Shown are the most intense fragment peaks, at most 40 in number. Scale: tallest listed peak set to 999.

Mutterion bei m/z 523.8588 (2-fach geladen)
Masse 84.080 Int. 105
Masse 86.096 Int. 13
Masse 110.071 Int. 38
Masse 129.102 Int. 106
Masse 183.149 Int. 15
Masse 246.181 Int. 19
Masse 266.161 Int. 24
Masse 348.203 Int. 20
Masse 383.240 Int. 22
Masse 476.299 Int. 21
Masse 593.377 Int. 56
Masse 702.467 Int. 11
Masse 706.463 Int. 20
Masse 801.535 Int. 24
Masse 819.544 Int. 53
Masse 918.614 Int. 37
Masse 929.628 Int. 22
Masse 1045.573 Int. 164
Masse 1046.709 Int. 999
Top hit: KVLLPLHKV - high, 99%
Mods: none
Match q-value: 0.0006
From protein: Serine/threonine-protein phosphatase 2A 56 kDa regulatory subunit gamma isoform (PPP2R5C, Q13362)
Protein positions: 249-257
Observed mass: 1045.703 Da
Order not fixed by the main ion series: P5-L6
What each peak is: y2 at 246.181 | y3 at 383.240 | y5 at 593.377 | y6 at 706.463 | y7 at 819.544 | y8 at 918.614 | b7 at 801.535 | b8 at 929.628 | precursor at 1046.709 | K-NH3 immonium at 84.080 | L/I immonium at 86.096 | H immonium at 110.071

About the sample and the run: The sample originates from Homo sapiens. The sample: run type: fraction series; strain: SK-N-MC expressing HLA-A*02:01; material: cells; health: Ewing sarcoma; treatment: untreated; extract: HLA class I peptides (bb7.2 immunoprecipitation); fraction: 10. Prep note: protease digestion skipped. Tandem mass spectra were obtained on Orbitrap Fusion.